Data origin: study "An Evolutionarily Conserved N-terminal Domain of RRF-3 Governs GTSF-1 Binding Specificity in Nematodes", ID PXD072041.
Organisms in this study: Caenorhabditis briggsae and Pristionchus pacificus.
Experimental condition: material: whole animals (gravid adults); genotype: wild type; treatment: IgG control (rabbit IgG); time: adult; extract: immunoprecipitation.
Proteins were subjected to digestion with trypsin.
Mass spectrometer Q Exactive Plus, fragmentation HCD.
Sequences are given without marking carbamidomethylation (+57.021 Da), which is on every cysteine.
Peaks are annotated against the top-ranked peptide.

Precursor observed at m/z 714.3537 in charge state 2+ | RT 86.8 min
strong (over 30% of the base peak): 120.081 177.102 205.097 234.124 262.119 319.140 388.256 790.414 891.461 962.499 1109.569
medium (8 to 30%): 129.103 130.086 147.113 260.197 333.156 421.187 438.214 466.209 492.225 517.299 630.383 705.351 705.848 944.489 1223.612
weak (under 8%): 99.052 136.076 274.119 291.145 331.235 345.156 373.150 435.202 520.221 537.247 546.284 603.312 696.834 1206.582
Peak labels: 147.113 [y1 +K] | 260.197 [y2 +L] | 331.235 [y3 +A] | 388.256 [y4 +G] | 517.299 [y5 +E] | 630.383 [y6 +L] | 790.414 [y7 +C] | 891.461 [y8 +T] | 962.499 [y9 +A] | 1109.569 [y10 +F] | 1223.612 [y11 +N] | 205.097 [b2 +GF] | 319.140 [b3 +N] | 466.209 [b4 +F] | 537.247 [b5 +A] | 129.103 [y1-H2O] | 130.086 [y1-NH3] | 944.489 [y9-H2O] | 546.284 [y10-H2O²⁺] | 1206.582 [y11-NH3] | 520.221 [b5-NH3] | 177.102 [a2] | 291.145 [a3] | 438.214 [a4] | 705.351 [precursor-H2O²⁺] | 234.124 [internal-FN-CO] | 262.119 [internal-FN] | 333.156 [internal-NFA] | 120.081 [F immonium] | 705.848 [precursor-H2O²⁺ iso1]
Possible peptides:
* GFNFATCLEGALK (firm)
Mods: only the fixed ones
Chemical formula: C64H98N16O19S
Intensity explained: 91%
Cleavages seen: 11 of 12
Observed mass: 1426.693 Da
Stretches of unproven order: G1-F2